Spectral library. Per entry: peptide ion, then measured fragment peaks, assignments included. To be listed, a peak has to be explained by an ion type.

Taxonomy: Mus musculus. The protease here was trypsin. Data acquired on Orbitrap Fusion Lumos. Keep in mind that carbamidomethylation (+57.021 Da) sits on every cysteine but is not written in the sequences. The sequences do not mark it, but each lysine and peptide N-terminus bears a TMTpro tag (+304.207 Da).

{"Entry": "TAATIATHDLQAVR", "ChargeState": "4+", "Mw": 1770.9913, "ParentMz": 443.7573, "peakList": {"101.0714": [13, "imm Q"],"110.0717": [100, "imm H"],"145.0978": [66, "int. AT-28"],"155.0816": [5, "int. AT-18"],"173.0929": [23, "int. AT"],"175.1202": [18, "y1"],"185.1297": [4, "int. IA"],"239.1167": [4, "int. TH"],"253.0947": [10, "int. HD"],"305.2164": [8, "cleaved tag"],"328.1993": [5, "y3-17"],"345.2229": [7, "y3"],"378.2683": [10, "a1"],"419.7321": [15, "y7^2"],"473.2862": [7, "y4"],"477.3011": [16, "b2"],"586.3641": [26, "y5"],"701.3979": [46, "y6"],"838.4594": [18, "y7"],"939.5093": [14, "y8"],"1010.5390": [5, "y9"]}}
Est. probability: 99%

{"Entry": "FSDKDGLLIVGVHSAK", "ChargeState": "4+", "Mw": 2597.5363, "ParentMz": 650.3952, "peakList": {"110.0718": [100, "imm H"],"120.0820": [8, "imm F"],"225.1003": [11, "int. HS"],"305.2166": [13, "cleaved tag"],"364.7261": [14, "y4-18^2"],"373.7329": [22, "y4^2"],"451.3213": [35, "y1"],"452.2795": [6, "b1"],"522.3629": [29, "y2"],"543.8212": [7, "b4^2"],"601.3464": [13, "b5^2"],"609.3926": [54, "y3"],"629.8544": [34, "b6^2"],"654.3436": [8, "b3"],"686.3942": [72, "b7^2"],"742.9359": [88, "b8^2"],"746.4515": [26, "y4"],"790.4695": [5, "b9-18^2"],"799.4764": [34, "b9^2"],"849.0173": [9, "b10^2"],"877.5189": [11, "b11^2"],"902.5466": [8, "y6"],"1001.5986": [9, "y7"]}}
Est. probability: 99%